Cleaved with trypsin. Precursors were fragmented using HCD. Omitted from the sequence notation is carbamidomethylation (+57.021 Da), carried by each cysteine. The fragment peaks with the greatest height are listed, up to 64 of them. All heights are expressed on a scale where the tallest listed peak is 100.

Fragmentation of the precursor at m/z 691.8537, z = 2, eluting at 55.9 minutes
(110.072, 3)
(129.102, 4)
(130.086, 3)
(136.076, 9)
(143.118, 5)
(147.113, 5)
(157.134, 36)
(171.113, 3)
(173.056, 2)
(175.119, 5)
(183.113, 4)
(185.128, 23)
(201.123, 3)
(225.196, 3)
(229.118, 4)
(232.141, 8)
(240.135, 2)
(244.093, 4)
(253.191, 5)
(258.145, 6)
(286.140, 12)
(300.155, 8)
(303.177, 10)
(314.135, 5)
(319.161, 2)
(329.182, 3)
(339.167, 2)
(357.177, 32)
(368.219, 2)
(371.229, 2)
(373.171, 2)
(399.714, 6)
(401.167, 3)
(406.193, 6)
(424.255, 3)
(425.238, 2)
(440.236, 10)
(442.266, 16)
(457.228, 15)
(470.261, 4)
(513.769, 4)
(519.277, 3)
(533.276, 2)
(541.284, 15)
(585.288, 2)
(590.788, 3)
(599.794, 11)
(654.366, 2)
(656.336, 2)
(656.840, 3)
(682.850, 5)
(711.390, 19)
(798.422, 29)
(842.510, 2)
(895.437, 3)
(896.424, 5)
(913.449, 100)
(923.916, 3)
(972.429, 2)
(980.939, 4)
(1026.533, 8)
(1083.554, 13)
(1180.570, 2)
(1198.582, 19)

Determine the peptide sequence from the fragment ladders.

Precursor (2+) at m/z 691.8537: neutral mass 1381.693 Da.

The y series goes from the C-terminus, and its starting value is water plus a proton (19.018):
y1 175.119: +156.101 = R
y2 232.141: +57.022 = G
y3 303.177: +71.036 = A
y4 440.236: +137.059 = H
y5 541.284: +101.048 = T
y6 654.366: +113.082 = L/I
y7 711.390: +57.024 = G
y8 798.422: +87.032 = S
y9 913.449: +115.027 = a gap consistent with D
y10 1026.533: +113.084 = L/I
y11 1083.554: +57.021 = G
y12 1198.582: +115.028 = D
How far from the last y ion to MH+? 184.12 = perhaps A + L/I (order unknown)

b series, read from the N-terminus, beginning at a proton (1.007):
b2 185.128: +184.121 = perhaps A + L/I (order unknown)
b3 300.155: +115.027 = D
b4 357.177: +57.022 = G
b5 470.261: +113.084 = L/I
b6 585.288: +115.027 = a gap consistent with D

What the steps support is [gap 184.121]DGL[gap 115.027]SGLTHAGR; they leave the rest open. Mass does not tell L from I, so L stands for either.

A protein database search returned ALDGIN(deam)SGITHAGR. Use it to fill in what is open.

Gap 184.121 -> AL (184.121)
Gap 115.027 -> N(deam) (115.027)
Calculated mass 1381.695 Da; observed 1381.693 Da.

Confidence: near certain
Matched peaks: Imm-H at 110.072, internal-GI-CO at 143.118, a2 at 157.134, internal-GI at 171.113, internal-DG at 173.056, y1 at 175.119, b2 at 185.128, internal-LD-CO at 201.123, internal-LD at 229.118, y2 at 232.141, internal-SGI-H2O at 240.135, internal-SGI at 258.145, internal-LDG at 286.140, b3 at 300.155, y3 at 303.177, a4 at 329.182, b4-H2O at 339.167, b4 at 357.177, internal-GIN(deam)S at 373.171, y8 2+ at 399.714, internal-DGIN(deam) at 401.167, y4 at 440.236, a5 at 442.266, y9 2+ at 457.228, b5 at 470.261, y10 2+ at 513.769, y11-H2O 2+ at 533.276, y5 at 541.284, b6 at 585.288, y12-H2O 2+ at 590.788, y12 2+ at 599.794, y6 at 654.366, y13 2+ at 656.336, y13 2+ iso1 at 656.840, p-H2O 2+ at 682.850, y7 at 711.390, y8 at 798.422, y9-H2O at 895.437, y9-NH3 at 896.424, y9 at 913.449, y10 at 1026.533, y11 at 1083.554, y12-H2O at 1180.570, y12 at 1198.582